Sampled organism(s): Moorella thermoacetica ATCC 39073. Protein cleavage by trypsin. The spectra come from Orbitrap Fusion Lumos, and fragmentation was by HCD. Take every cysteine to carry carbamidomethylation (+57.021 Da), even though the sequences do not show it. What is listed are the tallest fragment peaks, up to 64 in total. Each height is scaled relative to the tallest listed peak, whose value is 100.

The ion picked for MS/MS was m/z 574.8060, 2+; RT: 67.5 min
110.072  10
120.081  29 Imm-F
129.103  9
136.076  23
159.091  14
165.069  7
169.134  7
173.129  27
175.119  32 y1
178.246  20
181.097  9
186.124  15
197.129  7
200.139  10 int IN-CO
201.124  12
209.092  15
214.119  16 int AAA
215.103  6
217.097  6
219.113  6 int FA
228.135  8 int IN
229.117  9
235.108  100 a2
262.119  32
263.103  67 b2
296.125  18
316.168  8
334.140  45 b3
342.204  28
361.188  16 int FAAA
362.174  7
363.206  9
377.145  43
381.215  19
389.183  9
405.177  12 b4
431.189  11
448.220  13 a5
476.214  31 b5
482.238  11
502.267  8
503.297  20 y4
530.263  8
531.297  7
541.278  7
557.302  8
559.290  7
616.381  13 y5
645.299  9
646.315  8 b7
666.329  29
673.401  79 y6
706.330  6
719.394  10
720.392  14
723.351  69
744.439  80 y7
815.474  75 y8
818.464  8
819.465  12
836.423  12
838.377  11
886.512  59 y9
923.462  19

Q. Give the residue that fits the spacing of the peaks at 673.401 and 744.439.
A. The two peaks differ by 71.038; this matches alanine (A), residue mass 71.037.

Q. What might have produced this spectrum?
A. DFAAAGINLTR - 0.99